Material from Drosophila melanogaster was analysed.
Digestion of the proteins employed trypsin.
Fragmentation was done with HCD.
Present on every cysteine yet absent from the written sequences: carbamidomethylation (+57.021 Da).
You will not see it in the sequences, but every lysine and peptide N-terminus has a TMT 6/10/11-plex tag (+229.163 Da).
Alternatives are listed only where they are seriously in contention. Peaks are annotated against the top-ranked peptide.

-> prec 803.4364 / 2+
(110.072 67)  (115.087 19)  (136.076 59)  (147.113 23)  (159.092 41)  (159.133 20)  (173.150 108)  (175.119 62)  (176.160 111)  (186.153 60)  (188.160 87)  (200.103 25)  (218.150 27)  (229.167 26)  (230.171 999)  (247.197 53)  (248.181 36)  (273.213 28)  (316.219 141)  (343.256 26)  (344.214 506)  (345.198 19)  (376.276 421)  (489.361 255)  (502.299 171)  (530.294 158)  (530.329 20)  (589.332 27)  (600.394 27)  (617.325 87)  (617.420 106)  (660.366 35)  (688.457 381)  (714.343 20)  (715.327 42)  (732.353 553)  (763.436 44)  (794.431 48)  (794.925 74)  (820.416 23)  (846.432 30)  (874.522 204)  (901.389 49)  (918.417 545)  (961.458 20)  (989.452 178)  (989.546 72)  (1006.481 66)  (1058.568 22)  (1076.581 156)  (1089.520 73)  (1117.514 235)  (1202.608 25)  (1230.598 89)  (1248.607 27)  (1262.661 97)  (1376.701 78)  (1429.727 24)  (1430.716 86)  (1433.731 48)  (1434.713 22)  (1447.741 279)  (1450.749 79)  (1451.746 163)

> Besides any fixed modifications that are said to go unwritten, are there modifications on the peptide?
None to report.

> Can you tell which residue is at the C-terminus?
Lysine [K].

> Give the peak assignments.
376.28: y_1, 489.36: y_2, 617.42: y_3, 688.46: y_4, 874.52: y_6, 989.55: y_7, 1076.58: y_8, 1262.66: y_9, 344.21: b_1, 530.29: b_2, 617.33: b_3, 732.35: b_4, 918.42: b_6, 989.45: b_7, 1117.51: b_8, 1230.60: b_9, 600.39: y_3-17, 1058.57: y_8-18, 714.34: b_4-18, 715.33: b_4-17, 901.39: b_6-17, 316.22: a_1, 502.30: a_2, 589.33: a_3, 961.46: a_7, 1089.52: a_8, 1202.61: a_9, 794.43: p-18^2+, 794.93: p-17^2+, 200.10: int. AQ, 159.09: imm. W, 230.17: cleaved tag

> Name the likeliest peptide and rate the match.
NWSDADAQLK - secure, 99%